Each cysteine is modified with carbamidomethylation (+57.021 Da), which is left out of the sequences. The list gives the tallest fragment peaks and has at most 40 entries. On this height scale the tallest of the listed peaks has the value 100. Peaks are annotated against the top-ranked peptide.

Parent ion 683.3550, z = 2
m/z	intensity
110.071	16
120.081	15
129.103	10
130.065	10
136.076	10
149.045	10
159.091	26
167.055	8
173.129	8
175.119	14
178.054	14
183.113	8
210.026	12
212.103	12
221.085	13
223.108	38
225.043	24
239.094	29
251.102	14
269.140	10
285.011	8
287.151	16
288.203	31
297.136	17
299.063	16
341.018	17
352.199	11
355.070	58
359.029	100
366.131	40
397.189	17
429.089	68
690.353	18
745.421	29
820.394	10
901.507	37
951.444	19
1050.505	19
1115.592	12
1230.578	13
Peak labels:
Y immonium 136.08
y1 175.12
a2 223.11
b2 251.10
y2 288.20
b3 366.13
y7 745.42
y9 901.51
y11 1115.59
Candidate sequences: {"SYDVGVASALDLR": "99%"}
PTMs: none
Monoisotopic mass: 1364.6936 Da
Error: +1.4 ppm
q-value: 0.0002
Precursor neutral mass: 1364.695 Da
Order not fixed by the main ion series: S1-Y2, G5-V6, A7-D11

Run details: The proteins underwent trypsin digestion. Instrument of acquisition: Orbitrap Fusion. These are deconvoluted peaks, so an ion of higher charge, the precursor included, can appear at its 1+ m/z.